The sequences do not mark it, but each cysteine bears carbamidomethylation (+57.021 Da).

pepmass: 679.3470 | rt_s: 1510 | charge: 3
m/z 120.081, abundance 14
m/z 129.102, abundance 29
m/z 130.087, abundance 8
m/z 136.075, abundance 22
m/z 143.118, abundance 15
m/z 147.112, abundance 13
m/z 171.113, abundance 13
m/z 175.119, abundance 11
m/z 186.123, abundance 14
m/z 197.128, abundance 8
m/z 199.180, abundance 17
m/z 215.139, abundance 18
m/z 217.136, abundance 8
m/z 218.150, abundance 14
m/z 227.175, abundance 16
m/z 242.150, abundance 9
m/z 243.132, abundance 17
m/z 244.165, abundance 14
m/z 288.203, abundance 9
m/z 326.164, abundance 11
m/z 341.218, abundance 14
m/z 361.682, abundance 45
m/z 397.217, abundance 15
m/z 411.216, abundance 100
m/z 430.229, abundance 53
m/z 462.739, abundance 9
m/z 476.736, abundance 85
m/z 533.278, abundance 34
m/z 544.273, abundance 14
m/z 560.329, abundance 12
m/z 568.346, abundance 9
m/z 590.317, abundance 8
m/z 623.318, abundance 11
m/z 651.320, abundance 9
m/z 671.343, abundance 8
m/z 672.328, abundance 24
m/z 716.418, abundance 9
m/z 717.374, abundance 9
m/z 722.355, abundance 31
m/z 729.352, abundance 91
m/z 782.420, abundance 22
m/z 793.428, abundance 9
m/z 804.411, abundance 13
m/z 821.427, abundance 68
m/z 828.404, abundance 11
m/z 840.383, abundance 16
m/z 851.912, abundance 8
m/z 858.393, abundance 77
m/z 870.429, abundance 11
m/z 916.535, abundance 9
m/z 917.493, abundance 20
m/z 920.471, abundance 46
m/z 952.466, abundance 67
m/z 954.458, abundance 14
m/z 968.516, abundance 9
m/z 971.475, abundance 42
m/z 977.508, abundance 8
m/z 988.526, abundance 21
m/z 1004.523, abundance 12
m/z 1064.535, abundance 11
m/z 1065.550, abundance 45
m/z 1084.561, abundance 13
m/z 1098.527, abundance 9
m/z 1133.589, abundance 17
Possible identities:
  N[+0.9840]RHEIAVMLLEGGANPDAK [very strong, 99%]
Formula: C86H142N26O29S
Bond coverage: 12 of 18
Marked peaks:
m/z 129.102: y1-H2O+
m/z 130.087: y1-NH3+
m/z 143.118: internal AV-CO
m/z 147.112: y1+
m/z 171.113: internal AV
m/z 199.180: internal LL-CO
m/z 215.139: internal EI-CO
m/z 218.150: y2+
m/z 227.175: internal LL
m/z 243.132: internal EI
m/z 326.164: b5++
m/z 361.682: b6++
m/z 411.216: b7++
m/z 430.229: y4+
m/z 476.736: b8++
m/z 533.278: b9++
m/z 544.273: y5+
m/z 651.320: b5+
m/z 672.328: y7+
m/z 722.355: b6+
m/z 729.352: y8+
m/z 793.428: a7+
m/z 821.427: b7+
m/z 840.383: y9-H2O+
m/z 858.393: y9+
m/z 952.466: b8+
m/z 954.458: y10-NH3+
m/z 971.475: y10+
m/z 1065.550: b9+
m/z 1084.561: y11+

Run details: The sample derives from Homo sapiens. Recorded for this sample: run type: fraction series; strain: HEK293; material: cells; fraction: 06. Digestion enzyme: trypsin. Fragmentation | HCD.